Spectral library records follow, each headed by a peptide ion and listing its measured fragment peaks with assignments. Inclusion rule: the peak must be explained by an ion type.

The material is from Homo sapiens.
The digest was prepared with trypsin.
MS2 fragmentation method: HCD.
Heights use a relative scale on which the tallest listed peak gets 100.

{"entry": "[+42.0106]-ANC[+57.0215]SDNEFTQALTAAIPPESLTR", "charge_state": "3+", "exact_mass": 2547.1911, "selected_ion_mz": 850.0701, "mz": [101.071,120.081,133.043,155.081,173.092,175.119,200.104,210.088,211.071,212.103,226.119,228.098,230.113,244.129,301.151,324.158,351.692,370.117,388.129,400.219,476.282,524.271,605.326,625.316,702.379,704.231,781.422,782.405,799.431,815.256,816.250,833.273,912.514,963.319,980.344,983.551,1054.587,1063.370,1155.640,1280.480], "abundance": [4,13,4,2,4,7,4,15,4,3,4,9,6,4,3,2,4,4,6,14,10,3,3,1,10,3,4,7,100,7,4,14,14,2,4,17,10,3,11,3], "ion": ["immonium Q","immonium F","immonium C(cam)","internal TA-H2O","internal TA","y(1)","a(2)","b(2)-H2O","b(2)-NH3","internal TQ-H2O","internal TAA-H2O","b(2)","internal TQ","internal TAA","internal TQA","internal PPE","y(6)²⁺","b(3)-H2O","b(3)","y(7)²⁺","y(4)","internal PPESL","y(5)","internal PPESLT","y(6)","b(6)","y(7)-H2O","y(7)-NH3","y(7)","b(7)-H2O","b(7)-NH3","b(7)","y(8)","b(8)-NH3","b(8)","y(9)","y(10)","b(9)-H2O","y(11)","b(11)"]}
Estimated confidence: very high

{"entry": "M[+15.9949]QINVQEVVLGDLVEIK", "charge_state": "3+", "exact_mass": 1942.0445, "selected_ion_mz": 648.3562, "mz": [101.072,102.055,129.102,130.086,147.113,185.165,201.124,213.161,228.135,229.119,258.109,260.198,276.102,286.141,342.206,371.229,385.207,389.186,389.242,399.227,488.310,503.228,585.278,601.394,602.298,713.330,716.429,730.360,773.443,842.369,859.408,886.520,958.462,985.591], "abundance": [15,50,45,37,54,32,15,16,39,40,11,53,54,46,14,44,34,41,31,11,15,67,10,16,86,13,10,16,100,33,56,58,35,17], "ion": ["immonium Q","immonium E","y(1)-H2O","y(1)-NH3","y(1)","internal VL-CO","internal EV-CO","internal VL","internal IN","internal EV","internal QE","y(2)","b(2)","internal LGD","internal LVE","y(3)-H2O","internal VLGD","b(3)","y(3)","internal LGDL","y(4)","b(4)","b(5)-NH3","y(5)","b(5)","b(6)-NH3","y(6)","b(6)","y(7)","b(7)-NH3","b(7)","y(8)","b(8)","y(9)"]}
Estimated confidence: very high

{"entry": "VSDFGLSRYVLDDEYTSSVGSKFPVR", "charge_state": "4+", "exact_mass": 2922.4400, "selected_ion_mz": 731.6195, "mz": [120.082,136.076,159.114,175.120,187.109,231.062,245.077,247.109,265.119,284.125,302.136,320.125,344.149,354.215,360.105,371.242,395.734,445.268,488.785,518.311,532.300,582.825,646.410,664.358,728.878,733.439,786.393,790.461,825.760,826.094,843.906,862.450,874.781,889.530,900.447,913.132,942.144,976.562,997.515,1025.510,1063.594,1124.582,1164.643,1327.704], "abundance": [15,31,24,17,19,5,8,5,6,16,15,5,6,5,8,35,7,6,7,35,12,15,11,13,6,20,9,100,5,13,8,6,7,26,8,6,5,26,5,17,37,5,25,6], "ion": ["immonium F","immonium Y","a(2)","y(1)","b(2)","internal DD","internal DE","internal YT-H2O","internal YT","b(3)-H2O","b(3)","internal DFG","internal LDD","y(3)-NH3","internal DDE","y(3)","y(7)²⁺","y(8)²⁺","y(9)²⁺","y(4)","y(10)²⁺","y(11)²⁺","y(5)","y(12)²⁺","y(13)²⁺","y(6)","y(14)²⁺","y(7)","y(22)³⁺","y(22)³⁺ isotope","y(15)²⁺","b(8)","y(23)³⁺","y(8)","y(16)²⁺","y(24)³⁺","y(25)³⁺","y(9)","a(9)","b(9)","y(10)","b(10)","y(11)","y(12)"]}
Estimated confidence: very high